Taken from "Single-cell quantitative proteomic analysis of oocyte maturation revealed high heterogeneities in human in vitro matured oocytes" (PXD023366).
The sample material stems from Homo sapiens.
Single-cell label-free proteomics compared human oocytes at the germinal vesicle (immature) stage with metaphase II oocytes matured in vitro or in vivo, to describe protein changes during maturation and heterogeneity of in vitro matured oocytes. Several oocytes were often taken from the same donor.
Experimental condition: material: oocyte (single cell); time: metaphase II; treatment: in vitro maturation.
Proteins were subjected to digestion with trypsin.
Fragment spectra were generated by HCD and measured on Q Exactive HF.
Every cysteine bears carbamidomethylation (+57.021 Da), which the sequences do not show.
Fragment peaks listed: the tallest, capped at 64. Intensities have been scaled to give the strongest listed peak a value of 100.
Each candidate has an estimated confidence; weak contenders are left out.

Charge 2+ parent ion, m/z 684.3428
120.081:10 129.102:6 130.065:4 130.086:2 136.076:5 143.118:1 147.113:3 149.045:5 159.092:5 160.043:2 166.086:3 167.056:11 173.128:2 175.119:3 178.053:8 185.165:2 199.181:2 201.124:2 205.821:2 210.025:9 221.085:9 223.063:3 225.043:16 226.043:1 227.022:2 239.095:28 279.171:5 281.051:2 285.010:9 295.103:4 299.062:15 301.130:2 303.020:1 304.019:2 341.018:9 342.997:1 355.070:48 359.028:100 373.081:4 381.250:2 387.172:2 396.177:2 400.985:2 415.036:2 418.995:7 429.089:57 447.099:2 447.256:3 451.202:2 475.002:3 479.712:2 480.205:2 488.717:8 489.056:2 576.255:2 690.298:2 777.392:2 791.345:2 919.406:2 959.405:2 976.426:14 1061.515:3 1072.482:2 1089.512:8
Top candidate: HYFQNTQGLIF
ID confidence: very high
Could also be: none close
PTMs: none
Molecular formula: C65H90N16O17
Monoisotopic mass: 1366.6670 Da
Precursor error: +3.0 ppm
Explained intensity: 16%
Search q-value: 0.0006
Specificity: one end was not made by the enzyme
Peak identities:
mz,ion
120.081,F immonium
136.076,Y immonium
166.086,y1
279.171,y2
301.130,b2
387.172,b6-H2O 2+
396.177,b6 2+
451.202,b7-H2O 2+
479.712,b8-H2O 2+
480.205,b8-NH3 2+
488.717,b8 2+
576.255,b4
690.298,b5
791.345,b6
919.406,b7
959.405,b8-NH3
976.426,b8
1061.515,a9
1072.482,b9-NH3
1089.512,b9